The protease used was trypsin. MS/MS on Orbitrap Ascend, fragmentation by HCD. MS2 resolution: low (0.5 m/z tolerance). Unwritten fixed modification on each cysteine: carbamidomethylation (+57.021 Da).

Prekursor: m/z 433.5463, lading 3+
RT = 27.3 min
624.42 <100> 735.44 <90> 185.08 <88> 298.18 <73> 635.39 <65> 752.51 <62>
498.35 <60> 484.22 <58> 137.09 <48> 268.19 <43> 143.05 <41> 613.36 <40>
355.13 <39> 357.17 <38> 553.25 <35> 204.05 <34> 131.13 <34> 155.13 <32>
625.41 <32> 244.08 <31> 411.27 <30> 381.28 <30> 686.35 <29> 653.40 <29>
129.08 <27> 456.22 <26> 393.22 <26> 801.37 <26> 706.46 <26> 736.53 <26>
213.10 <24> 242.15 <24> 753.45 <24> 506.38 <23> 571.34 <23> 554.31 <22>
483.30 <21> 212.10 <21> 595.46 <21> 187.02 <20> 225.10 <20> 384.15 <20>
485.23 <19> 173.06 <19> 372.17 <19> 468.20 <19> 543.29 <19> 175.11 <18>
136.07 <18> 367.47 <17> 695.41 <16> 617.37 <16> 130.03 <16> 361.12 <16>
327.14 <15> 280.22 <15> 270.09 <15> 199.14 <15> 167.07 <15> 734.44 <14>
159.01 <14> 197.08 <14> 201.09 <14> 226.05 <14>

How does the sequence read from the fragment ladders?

A precursor at m/z 433.5463 with charge 3+ means a neutral mass of 1297.617 Da.

y ladder from the C-terminus, baseline water + proton = 19.018:
y ion 185.08: +166.06 = residues not identified by this step
y ion 411.27: +226.19 = perhaps E + P, or L/I + L/I (order unknown)
y ion 498.35: +87.08 = S
y ion 613.36: +115.01 = D
Interval from the last y ion to the full peptide (MH+): 685.26 = residues not identified by this step

b ladder (N-terminus first), start = proton (1.007):
b ion 355.13: +354.12 = residues not identified by this step
b ion 484.22: +129.09 = E
b ion 571.34: +87.12 = S
b ion 686.35: +115.01 = D
b ion 801.37: +115.02 = D

That gives (354.12 Da)ESDDS(226.19 Da)(166.06 Da); these steps do not settle the rest.

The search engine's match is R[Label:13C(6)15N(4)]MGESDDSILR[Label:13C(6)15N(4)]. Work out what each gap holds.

R[Label:13C(6)15N(4)]MG weighs 354.171, for the gap of 354.12.
IL weighs 226.168, for the gap of 226.19.
R[Label:13C(6)15N(4)] weighs 166.109, for the gap of 166.06.
The whole peptide comes to 1297.620 Da, against 1297.617 measured.

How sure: 0.99
Peak annotations: 167.07 = y1-H2O | 185.08 = y1 | 270.09 = a2 | 280.22 = y2-H2O or b2-H2O | 298.18 = y2 or b2 | 327.14 = a3 | 355.13 = b3 | 411.27 = y3 | 456.22 = a4 | 484.22 = b4 | 485.23 = b4 13C | 498.35 = y4 | 571.34 = b5 | 613.36 = y5 | 686.35 = b6 | 801.37 = b7